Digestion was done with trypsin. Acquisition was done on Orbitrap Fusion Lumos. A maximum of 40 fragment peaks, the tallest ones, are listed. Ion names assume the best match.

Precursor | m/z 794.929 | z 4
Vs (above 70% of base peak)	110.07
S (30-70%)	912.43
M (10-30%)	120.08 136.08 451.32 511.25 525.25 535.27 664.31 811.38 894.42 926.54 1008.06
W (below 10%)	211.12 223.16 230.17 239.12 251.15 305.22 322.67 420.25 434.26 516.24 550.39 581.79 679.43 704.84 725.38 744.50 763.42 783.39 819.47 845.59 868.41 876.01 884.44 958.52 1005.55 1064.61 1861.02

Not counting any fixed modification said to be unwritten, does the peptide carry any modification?
Yes, it bears a TMTpro tag on the N-terminus and a TMTpro tag on K21.

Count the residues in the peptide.
21 residues in total.

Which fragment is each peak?
immonium H 110.07
immonium F 120.08
immonium Y 136.08
internal TH-CO 211.12
internal HL-CO 223.16
internal TH 239.12
internal HL 251.15
tag ion 305.22
b1 420.25
y1 451.32
b6-H2O++ 516.24
b6++ 525.25
b2 535.27
y2 550.39
b7++ 581.79
b3 664.31
y3 679.43
b9-H2O++ 704.84
a4 783.39
b4 811.38
y11++ 819.47
y12++ 876.01
a5 884.44
b5-H2O 894.42
b5 912.43
y13++ 926.54
y14++ 1008.06
y15++ 1064.61

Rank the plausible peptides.
[TMTpro]-DDEFTHLYTLIVRPDNTYEVK[TMTpro], very strong, 99%

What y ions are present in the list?
y1, y2, y3, y11, y12, y13, y14 and y15.

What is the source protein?
Calreticulin (Calr, P14211), residues 165 to 185.

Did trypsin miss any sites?
None were missed.